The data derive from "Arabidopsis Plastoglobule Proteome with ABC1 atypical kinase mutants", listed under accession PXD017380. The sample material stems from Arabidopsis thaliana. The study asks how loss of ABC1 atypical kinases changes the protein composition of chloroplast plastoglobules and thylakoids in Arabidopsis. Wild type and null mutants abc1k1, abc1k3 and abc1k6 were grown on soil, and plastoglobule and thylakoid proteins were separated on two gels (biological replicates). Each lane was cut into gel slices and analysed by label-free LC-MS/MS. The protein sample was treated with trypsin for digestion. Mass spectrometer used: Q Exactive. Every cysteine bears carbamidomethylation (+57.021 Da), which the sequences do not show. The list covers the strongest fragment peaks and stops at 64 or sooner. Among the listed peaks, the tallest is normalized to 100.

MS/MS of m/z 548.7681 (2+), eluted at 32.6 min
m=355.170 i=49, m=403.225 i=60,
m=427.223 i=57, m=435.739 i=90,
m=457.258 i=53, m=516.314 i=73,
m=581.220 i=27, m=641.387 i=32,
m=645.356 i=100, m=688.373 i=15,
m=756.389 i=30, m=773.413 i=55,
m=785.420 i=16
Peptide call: (pyro)-QDPQELVER
ID confidence: firm
Modifications: cyclisation to pyroglutamate on the N-terminus; Calculated mass: 1095.5197 Da; Precursor error: +1.8 ppm; Matched intensity: 75%; Neutral mass: 1095.522 Da; Order taken from the database: Q1-D2, V7-R9
Ion assignments: 403.225 = y3; 516.314 = y4; 645.356 = y5; 773.413 = y6; 435.739 = y7^2+; 581.220 = b5; 756.389 = y6-NH3; 427.223 = y7-NH3^2+